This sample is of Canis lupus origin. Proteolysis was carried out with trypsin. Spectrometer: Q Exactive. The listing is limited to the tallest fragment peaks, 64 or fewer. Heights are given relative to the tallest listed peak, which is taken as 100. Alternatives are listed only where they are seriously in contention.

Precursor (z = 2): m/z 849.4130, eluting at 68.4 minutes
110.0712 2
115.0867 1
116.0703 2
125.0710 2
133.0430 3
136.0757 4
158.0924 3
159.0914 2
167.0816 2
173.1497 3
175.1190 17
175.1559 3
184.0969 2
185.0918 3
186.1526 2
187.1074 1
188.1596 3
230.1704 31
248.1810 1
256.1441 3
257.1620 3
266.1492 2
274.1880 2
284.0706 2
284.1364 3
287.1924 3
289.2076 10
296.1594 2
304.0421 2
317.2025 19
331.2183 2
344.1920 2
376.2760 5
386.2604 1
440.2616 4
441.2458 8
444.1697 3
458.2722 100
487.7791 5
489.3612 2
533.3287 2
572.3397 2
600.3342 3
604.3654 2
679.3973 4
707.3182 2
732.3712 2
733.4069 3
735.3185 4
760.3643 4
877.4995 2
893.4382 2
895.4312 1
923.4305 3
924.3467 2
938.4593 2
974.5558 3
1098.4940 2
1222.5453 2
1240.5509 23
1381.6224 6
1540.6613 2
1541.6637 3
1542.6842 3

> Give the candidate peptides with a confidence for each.
[+229.1629]-SPWC[+57.0215]YTTDPSVR (confident)

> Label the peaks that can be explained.
175.1190: y1 | 274.1880: y2 | 458.2722: y4 | 938.4593: y8 | 1098.4940: y9 | 1381.6224: y11 | 317.2025: b1 | 600.3342: b3 | 760.3643: b4 | 923.4305: b5 | 1240.5509: b8 | 158.0924: y1-NH3 | 257.1620: y2-NH3 | 344.1920: y3-NH3 | 440.2616: y4-H2O | 441.2458: y4-NH3 | 1222.5453: b8-H2O | 289.2076: a1 | 386.2604: a2 | 572.3397: a3 | 732.3712: a4 | 895.4312: a5 | 167.0816: internal PS-H2O | 185.0918: internal PS | 187.1074: internal SV | 444.1697: internal PWC[+57.0215] | 133.0430: Imm-C(cam) | 136.0757: Imm-Y | 159.0914: Imm-W | 230.1704: whole tag